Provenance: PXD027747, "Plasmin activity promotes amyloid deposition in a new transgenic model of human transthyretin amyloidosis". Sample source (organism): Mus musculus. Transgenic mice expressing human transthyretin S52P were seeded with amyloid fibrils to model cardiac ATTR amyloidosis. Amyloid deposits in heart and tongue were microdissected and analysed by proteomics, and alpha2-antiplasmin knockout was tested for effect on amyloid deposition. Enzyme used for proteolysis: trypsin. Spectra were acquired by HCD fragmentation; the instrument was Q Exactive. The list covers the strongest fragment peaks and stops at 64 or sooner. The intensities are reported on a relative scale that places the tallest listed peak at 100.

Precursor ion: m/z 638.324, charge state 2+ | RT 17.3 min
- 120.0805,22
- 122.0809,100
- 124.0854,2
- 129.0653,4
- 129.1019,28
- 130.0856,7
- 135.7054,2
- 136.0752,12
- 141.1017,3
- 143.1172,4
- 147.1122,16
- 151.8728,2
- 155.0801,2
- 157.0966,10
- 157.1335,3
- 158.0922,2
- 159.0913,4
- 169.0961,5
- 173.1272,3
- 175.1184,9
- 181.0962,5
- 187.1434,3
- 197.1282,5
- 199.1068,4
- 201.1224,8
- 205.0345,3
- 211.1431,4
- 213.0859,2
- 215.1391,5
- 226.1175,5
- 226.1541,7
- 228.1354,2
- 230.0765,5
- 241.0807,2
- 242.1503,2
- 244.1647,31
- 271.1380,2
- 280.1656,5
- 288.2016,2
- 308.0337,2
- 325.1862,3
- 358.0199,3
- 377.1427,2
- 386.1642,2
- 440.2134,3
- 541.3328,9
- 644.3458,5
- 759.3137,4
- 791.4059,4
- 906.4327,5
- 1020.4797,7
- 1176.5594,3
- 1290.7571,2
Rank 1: VGVNDFCPTVPK
Certainty: very strong, 99%
Calculated mass: 1274.6329 Da | Share of listed intensity explained: 40% | Bond coverage: 9 of 11 | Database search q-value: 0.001 | Taxon: Mus musculus | Measured neutral mass: 1274.633 Da
Matched peaks: 120.08 [immonium F], 129.10 [a_2], 130.09 [y_1-NH3], 147.11 [y_1], 157.10 [b_2], 226.15 [y_2-H2O], 244.16 [y_2], 271.14 [GVN internal], 377.14 [NDF internal], 386.16 [GVND internal], 541.33 [y_5], 644.35 [y_6], 791.41 [y_7], 906.43 [y_8], 1020.48 [y_9], 1176.56 [y_11]